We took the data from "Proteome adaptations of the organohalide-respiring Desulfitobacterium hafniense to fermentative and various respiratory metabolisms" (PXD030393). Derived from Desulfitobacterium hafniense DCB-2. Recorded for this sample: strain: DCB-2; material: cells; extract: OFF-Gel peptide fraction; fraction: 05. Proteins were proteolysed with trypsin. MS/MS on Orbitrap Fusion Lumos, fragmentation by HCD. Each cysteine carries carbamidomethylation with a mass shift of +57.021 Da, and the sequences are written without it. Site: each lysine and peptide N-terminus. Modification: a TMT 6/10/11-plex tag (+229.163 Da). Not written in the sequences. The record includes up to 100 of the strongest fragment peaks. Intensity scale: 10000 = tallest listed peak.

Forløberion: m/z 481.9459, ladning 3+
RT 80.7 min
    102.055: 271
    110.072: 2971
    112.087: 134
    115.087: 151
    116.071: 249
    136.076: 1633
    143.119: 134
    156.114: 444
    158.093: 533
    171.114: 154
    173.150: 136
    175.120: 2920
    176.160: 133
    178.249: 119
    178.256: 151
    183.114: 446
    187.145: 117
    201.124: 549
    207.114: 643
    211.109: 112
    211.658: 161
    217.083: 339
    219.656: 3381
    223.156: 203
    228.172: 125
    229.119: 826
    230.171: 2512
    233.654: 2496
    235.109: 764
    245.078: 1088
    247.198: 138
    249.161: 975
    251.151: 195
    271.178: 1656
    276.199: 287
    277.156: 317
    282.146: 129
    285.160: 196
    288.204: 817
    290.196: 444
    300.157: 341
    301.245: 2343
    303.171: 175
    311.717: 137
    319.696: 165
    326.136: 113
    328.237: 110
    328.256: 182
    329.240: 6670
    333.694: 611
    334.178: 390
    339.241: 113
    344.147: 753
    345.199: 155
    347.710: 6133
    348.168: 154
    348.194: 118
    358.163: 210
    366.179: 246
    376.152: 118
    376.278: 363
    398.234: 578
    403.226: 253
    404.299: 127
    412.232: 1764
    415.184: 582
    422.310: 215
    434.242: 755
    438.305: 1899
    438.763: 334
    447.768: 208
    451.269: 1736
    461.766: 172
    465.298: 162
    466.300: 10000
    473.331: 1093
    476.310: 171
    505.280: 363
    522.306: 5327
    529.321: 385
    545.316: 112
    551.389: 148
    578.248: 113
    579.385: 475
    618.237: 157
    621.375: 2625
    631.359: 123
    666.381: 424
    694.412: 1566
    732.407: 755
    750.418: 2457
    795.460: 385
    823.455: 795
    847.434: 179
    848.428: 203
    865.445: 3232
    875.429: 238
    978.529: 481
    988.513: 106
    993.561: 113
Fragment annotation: b2 (466.300), b1 (329.240), b4 2+ (347.710), y4 (522.306), y7 (865.445), immonium H (110.072), y1 (175.120), y5 (621.375), cleaved tag (230.171), b2 2+ (233.654), y6 (750.418), a1 (301.245), a2 (438.305), b5 2+ (412.232), y3 (451.269), y2-NH3 (271.178), immonium Y (136.076), b4 (694.412), internal DE (245.078), internal YI-CO (249.161), internal LD (229.119), y2 (288.204), b5 (823.455), internal AY (235.109), y3-NH3 (434.242), y6-H2O (732.407), internal DEV (344.147), internal AY-CO (207.114), internal DEVA (415.184), internal LD-CO (201.124), y1-NH3 (158.093), y8 (978.529), b3 (579.385), b3 2+ (290.196), internal VAY (334.178), a5 (795.460), y4-NH3 (505.280), internal EVA (300.157), internal DE-CO (217.083), internal YI (277.156), immonium E (102.055), b5-H2O 2+ (403.226), internal HLD (366.179), internal LDE (358.163), internal HL-CO (223.156), internal HL (251.151), y7-H2O (847.434), b6 2+ (461.766), internal VA (171.114), a3 (551.389), immonium R-NH3 (112.087), internal VA-CO (143.119), internal EVA-H2O (282.146), internal AYI (348.194), internal DEV-H2O (326.136), b7 (993.561)
Likeliest peptide: VHLDEVAYIR
Conf.: confident, 99%
Lower-ranked matches: nothing close
Formula: C63[13C]4H107N16[15N]O18
Error: +5.1 ppm
Explained intensity: 85%
Protein: Transcriptional repressor NrdR (nrdR, B8G0R5)
Location: 117-126
Measured neutral mass: 1442.816 Da
Specificity: one end was not made by the enzyme